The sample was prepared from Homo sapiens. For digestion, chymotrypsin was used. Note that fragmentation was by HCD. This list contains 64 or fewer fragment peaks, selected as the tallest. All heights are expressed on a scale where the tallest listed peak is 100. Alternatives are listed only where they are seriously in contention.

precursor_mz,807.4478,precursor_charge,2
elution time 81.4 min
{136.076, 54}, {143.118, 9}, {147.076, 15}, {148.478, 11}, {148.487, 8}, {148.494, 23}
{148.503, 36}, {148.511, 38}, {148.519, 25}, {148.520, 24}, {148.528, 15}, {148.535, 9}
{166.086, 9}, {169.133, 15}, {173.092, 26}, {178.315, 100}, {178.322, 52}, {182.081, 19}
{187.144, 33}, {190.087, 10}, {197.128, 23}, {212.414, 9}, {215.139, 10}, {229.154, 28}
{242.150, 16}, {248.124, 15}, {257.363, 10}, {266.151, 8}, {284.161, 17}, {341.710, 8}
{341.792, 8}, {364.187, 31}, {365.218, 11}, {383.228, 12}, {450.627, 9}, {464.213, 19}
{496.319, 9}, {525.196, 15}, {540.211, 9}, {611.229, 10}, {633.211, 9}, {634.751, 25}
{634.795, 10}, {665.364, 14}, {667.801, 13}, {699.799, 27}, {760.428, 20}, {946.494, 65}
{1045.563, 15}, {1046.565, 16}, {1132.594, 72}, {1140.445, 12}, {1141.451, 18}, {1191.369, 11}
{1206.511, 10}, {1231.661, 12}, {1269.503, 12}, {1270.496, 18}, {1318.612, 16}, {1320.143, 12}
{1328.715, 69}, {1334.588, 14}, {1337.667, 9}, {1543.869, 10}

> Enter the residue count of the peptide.
16 amino acid residues.

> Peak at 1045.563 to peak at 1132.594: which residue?
Observed 87.031, residue mass 87.032, matched to serine (S).

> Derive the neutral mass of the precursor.
1612.881 Da, the result of (m/z minus 1.00728) times 2.

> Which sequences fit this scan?
TALPVSVADGRISVTQ
Conf.: 98%
Close rivals: none close

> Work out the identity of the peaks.
147.076 (y1), 248.124 (y2), 760.428 (y7), 946.494 (y9), 1045.563 (y10), 1132.594 (y11), 1231.661 (y12), 1328.715 (y13), 173.092 (b2), 383.228 (b4), 365.218 (b4-H2O), 266.151 (internal PVS-H2O), 284.161 (internal PVS), 1046.565 (y10 iso1)

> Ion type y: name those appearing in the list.
y1, y2, y7, y9, y10, y11, y12 and y13.